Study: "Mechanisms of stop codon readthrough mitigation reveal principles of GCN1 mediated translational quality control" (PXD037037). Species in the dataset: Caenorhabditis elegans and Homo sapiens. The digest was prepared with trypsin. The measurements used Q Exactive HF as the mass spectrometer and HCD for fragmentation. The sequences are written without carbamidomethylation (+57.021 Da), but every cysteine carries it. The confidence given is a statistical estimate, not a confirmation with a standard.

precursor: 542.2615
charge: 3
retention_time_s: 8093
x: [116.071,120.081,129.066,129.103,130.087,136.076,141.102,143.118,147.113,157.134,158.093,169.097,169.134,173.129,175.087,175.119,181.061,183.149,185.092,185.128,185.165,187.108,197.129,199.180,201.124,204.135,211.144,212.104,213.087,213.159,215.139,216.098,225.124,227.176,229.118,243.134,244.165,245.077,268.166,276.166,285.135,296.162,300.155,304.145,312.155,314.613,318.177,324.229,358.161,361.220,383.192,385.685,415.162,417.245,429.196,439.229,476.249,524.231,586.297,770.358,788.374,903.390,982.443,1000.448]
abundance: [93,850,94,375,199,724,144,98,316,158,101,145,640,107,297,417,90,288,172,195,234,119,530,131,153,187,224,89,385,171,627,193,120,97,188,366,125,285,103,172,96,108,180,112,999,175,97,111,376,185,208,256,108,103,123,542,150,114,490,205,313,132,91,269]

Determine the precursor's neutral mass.
1623.763 Da, calculated as (m/z − 1.00728) × 3.

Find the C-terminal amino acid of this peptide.
Arginine [R].

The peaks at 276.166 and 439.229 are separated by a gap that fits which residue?
For a gap of 163.063, the match is tyrosine (Y), with residue mass 163.063.

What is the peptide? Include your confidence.
ELAPVDPDW[Oxidation]FYTR
Posterior probability: 90%

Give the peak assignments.
imm. F 120.081; imm. Y 136.076; y1-NH3+ 158.093; y1+ 175.119; a2+ 215.139; b2-H2O+ 225.124; b2+ 243.134; int(APV) 268.166; y2+ 276.166; y4-NH3++ 285.135; b3-H2O+ 296.162; int(PVD) 312.155; int(APVD) 383.192; y5-H2O++ 385.685; int(PDW[Oxidation]) 415.162; y3+ 439.229; int(PVDPD) 524.231; y4+ 586.297; y5-H2O+ 770.358; y5+ 788.374; y6+ 903.390; y7-H2O+ 982.443; y7+ 1000.448